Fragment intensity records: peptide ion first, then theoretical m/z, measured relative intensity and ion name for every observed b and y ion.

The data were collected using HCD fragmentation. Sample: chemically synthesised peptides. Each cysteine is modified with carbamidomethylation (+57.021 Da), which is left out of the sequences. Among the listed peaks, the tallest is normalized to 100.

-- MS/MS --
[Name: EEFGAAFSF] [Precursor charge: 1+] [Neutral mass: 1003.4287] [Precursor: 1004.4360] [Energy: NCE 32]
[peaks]
259.092|100 (b2)
605.257|99 (b6)
253.118|86 (y2)
534.219|62 (b5)
406.161|50 (b3)
463.182|28 (b4)
166.086|17 (y1)
400.187|16 (y3)

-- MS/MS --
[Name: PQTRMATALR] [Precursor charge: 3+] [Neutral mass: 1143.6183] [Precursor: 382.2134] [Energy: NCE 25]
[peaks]
524.290|100 (y9(2+))
460.261|46 (y8(2+))
226.119|6 (b2)
175.119|6 (y1)
359.240|4 (y3)
242.137|4 (b4(2+))
531.325|3 (y5)
343.176|2 (b6(2+))
662.365|2 (y6)
288.203|2 (y2)
429.219|2 (b8(2+))
409.737|1 (y7(2+))
327.166|1 (b3)
307.658|1 (b5(2+))
483.267|1 (b4)
857.430|1 (b8)
393.700|1 (b7(2+))
230.648|1 (y4(2+))
685.345|1 (b6)
485.761|1 (b9(2+))
614.308|1 (b5)
180.124|1 (y3(2+))
786.393|1 (b7)

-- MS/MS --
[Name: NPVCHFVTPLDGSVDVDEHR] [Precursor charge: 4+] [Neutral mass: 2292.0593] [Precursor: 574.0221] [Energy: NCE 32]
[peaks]
669.818|100 (y12(2+))
770.343|100 (y6)
556.247|76 (y4)
446.881|49 (y12(3+))
564.749|44 (y10(2+))
655.316|43 (y5)
441.220|35 (y3)
312.178|31 (y2)
1128.492|30 (y10)
720.342|27 (y13(2+))
621.291|24 (y11(2+))
869.411|24 (y7)
869.417|24 (b16(2+))
175.119|23 (y1)
507.236|20 (y9(2+))
608.261|20 (b5)
1013.465|19 (y9)
385.675|17 (y6(2+))
955.445|16 (b8)
435.209|16 (y7(2+))
328.162|15 (y5(2+))
378.168|15 (b6(2+))
854.398|14 (b7)
755.329|14 (b6)
956.443|13 (y8)
212.103|13 (b2)
478.725|11 (y8(2+))
478.226|10 (b8(2+))
480.564|9 (y13(3+))
427.703|7 (b7(2+))
278.627|7 (y4(2+))
311.171|7 (b3)
669.319|7 (b12(2+))
1241.576|7 (y11)
526.753|7 (b9(2+))
583.295|5 (b10(2+))
471.202|4 (b4)
762.369|4 (b14(2+))
640.808|3 (b11(2+))
769.876|2 (y14(2+))
727.013|2 (y19(3+))
221.114|2 (y3(2+))
304.634|2 (b5(2+))
156.593|2 (y2(2+))
712.835|2 (b13(2+))
661.639|2 (y17(3+))
694.662|2 (y18(3+))
1338.628|2 (y12)

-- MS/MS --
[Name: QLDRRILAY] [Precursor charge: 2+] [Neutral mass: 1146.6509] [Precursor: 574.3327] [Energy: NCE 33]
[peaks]
396.248|100 (y6(2+))
182.081|60 (y1)
483.796|25 (b8(2+))
253.118|17 (y2)
448.277|11 (b7(2+))
335.193|9 (b5(2+))
453.761|6 (y7(2+))
357.177|5 (b3)
791.489|4 (y6)
242.150|4 (b2)
510.303|4 (y8(2+))
391.735|3 (b6(2+))
669.379|2 (b5)

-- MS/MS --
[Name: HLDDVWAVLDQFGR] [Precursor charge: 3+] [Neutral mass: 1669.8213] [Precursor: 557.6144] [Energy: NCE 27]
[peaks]
735.378|100 (y6)
837.389|83 (b7)
622.294|79 (y5)
580.273|47 (b5)
936.457|34 (b8)
419.198|30 (b7(2+))
905.484|29 (y8)
383.680|28 (b6(2+))
834.447|28 (y7)
507.267|28 (y4)
766.352|24 (b6)
379.209|12 (y3)

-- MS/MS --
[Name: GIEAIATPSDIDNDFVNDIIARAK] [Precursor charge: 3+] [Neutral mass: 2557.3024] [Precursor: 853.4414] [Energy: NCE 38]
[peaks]
900.526|100 (y8)
445.288|87 (y4)
1146.663|85 (y10)
671.456|85 (y6)
1490.760|79 (y13)
558.372|65 (y5)
171.113|65 (b2)
999.595|59 (y9)
1375.733|47 (y12)
1261.690|47 (y11)
147.113|45 (y1)
786.483|37 (y7)
374.251|29 (y3)
371.193|26 (b4)
1603.844|25 (y14)
802.426|21 (y14(2+))
300.155|20 (b3)
1068.557|17 (b11)

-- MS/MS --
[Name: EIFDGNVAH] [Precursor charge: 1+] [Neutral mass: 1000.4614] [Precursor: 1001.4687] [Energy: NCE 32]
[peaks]
156.077|100 (y1)
227.114|67 (y2)
497.247|25 (y5)
243.134|22 (b2)
676.294|18 (b6)
326.182|17 (y3)
775.362|15 (b7)
612.274|12 (y6)
759.342|10 (y7)
505.229|9 (b4)

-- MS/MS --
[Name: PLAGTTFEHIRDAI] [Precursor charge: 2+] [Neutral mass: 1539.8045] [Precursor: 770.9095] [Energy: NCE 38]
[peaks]
211.144|100 (b2)
1330.675|96 (y12)
724.410|65 (y6)
1259.638|62 (y11)
1101.569|47 (y9)
1000.521|44 (y8)
853.453|37 (y7)
474.267|35 (y4)
282.181|33 (b3)
587.351|24 (y5)
1202.616|20 (y10)
1443.759|19 (y13)
339.203|12 (b4)
665.841|11 (y12(2+))
551.288|8 (y9(2+))
722.383|6 (y13(2+))
630.323|6 (y11(2+))
500.764|6 (y8(2+))
601.812|4 (y10(2+))
132.102|4 (y1)
440.250|3 (b5)
954.468|3 (b9)
669.844|2 (b12(2+))
705.362|2 (b13(2+))

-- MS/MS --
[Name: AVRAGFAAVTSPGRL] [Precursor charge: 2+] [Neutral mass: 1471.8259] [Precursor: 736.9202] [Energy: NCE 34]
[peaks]
1031.563|100 (b11)
1146.627|97 (y12)
671.373|96 (b14(2+))
327.214|71 (b3)
871.500|60 (y9)
1075.589|59 (y11)
800.462|56 (y8)
744.415|56 (b8)
442.277|49 (y4)
171.113|46 (b2)
843.484|45 (b9)
729.425|40 (y7)
630.357|39 (y6)
944.531|37 (b10)
529.309|29 (y5)
1018.568|28 (y10)
673.378|25 (b7)
651.867|25 (y13(2+))
1185.637|13 (b13)
372.711|10 (b8(2+))
455.272|8 (b5)
288.203|8 (y2)
422.245|7 (b9(2+))
602.341|7 (b6)
398.251|7 (b4)
472.769|7 (b10(2+))
132.102|4 (y1)
345.224|4 (y3)